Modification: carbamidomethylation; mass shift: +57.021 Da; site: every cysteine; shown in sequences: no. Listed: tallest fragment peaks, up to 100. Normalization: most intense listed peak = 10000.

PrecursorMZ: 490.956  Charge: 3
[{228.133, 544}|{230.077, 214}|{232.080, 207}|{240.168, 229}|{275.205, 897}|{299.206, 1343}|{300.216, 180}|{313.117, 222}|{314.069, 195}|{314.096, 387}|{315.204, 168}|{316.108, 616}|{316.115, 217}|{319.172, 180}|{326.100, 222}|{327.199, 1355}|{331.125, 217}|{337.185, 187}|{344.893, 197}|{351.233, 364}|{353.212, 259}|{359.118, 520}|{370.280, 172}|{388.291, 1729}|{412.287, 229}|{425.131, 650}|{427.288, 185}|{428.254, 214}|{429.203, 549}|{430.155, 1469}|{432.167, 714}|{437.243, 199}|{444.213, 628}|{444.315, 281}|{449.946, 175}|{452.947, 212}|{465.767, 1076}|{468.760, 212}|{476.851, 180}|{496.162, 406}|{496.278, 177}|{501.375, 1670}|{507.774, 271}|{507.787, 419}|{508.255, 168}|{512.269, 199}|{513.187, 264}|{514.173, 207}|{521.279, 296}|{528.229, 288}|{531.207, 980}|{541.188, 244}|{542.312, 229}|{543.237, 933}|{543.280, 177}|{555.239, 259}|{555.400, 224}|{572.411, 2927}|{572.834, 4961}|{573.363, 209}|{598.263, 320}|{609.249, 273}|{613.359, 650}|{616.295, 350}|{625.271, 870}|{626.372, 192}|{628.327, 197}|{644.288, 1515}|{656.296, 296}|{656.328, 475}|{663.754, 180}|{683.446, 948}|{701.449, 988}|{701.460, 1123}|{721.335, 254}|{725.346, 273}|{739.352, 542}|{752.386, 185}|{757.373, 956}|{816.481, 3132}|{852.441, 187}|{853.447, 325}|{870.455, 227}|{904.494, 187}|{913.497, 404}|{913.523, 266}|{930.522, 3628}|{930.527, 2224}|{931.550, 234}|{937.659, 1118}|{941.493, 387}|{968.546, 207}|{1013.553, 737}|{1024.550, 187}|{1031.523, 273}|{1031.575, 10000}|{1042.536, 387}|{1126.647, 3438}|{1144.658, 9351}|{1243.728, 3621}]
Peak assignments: 275.205 [y2], 388.291 [y3], 501.375 [y4], 572.411 [y5], 701.460 [y6], 351.233 [y6 2+], 816.481 [y7], 930.527 [y8], 465.767 [y8 2+], 1031.575 [y9], 1144.658 [y10], 572.834 [y10 2+], 1243.728 [y11], 228.133 [b3], 327.199 [b4], 370.280 [y3-H2O], 683.446 [y6-H2O], 913.497 [y8-NH3], 1013.553 [y9-H2O], 507.774 [y9-NH3 2+], 1126.647 [y10-H2O], 613.359 [y11-H2O 2+], 752.386 [b8-H2O], 299.206 [a4], 230.077 [int. ND], 313.117 [int. TND-H2O], 316.115 [int. DEA], 331.125 [int. TND], 359.118 [int. NDE], 427.288 [int. LVLT], 430.155 [int. NDEA], 444.213 [int. LTND]
Sequence: GGLVLTNDEAIIKK
Estimated probability: 99%
Mods: none
Intensity explained: 67%
Species: Caulobacter vibrioides
Neutral mass: 1469.846 Da
Order not fixed by the main ion series: G1-L3

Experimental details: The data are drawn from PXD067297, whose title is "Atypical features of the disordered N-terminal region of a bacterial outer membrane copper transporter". Taxon: Caulobacter vibrioides NA1000. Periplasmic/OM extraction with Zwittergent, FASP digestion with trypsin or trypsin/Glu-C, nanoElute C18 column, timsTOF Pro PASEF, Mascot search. Sample conditions: strain: NA1000; medium: PYE. For digestion, trypsin was used. MS instrument: timsTOF Pro.